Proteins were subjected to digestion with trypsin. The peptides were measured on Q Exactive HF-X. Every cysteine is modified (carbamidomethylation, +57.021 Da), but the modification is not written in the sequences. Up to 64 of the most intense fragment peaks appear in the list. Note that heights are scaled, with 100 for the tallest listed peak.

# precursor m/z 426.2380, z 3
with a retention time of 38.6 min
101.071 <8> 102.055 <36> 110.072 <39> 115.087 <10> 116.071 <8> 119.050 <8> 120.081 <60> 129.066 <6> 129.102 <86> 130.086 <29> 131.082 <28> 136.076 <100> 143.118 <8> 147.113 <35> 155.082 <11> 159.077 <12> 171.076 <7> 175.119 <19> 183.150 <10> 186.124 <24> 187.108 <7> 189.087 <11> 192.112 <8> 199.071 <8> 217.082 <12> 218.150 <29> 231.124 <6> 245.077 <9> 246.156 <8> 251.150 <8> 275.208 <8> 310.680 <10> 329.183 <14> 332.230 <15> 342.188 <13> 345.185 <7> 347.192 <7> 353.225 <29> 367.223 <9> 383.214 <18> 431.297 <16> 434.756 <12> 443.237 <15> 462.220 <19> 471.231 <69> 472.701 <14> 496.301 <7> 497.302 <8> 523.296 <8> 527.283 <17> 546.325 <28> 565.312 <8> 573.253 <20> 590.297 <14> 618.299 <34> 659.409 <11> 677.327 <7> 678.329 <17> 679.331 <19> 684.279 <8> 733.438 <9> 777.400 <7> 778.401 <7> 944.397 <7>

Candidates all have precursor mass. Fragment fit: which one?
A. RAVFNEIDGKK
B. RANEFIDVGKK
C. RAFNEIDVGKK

Candidate B: RANEFIDVGKK. The number of matched b and y ions is 3 for A, 9 for B and 7 for C.

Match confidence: high, 99%
Identified fragments:
mz,ion
129.10,y1-H2O
471.23,b4
120.08,immonium F
102.06,immonium E
147.11,y1
618.30,b5
130.09,y1-NH3
546.33,y5
431.30,y4
332.23,y3
443.24,a4
342.19,b3
659.41,y6
275.21,y2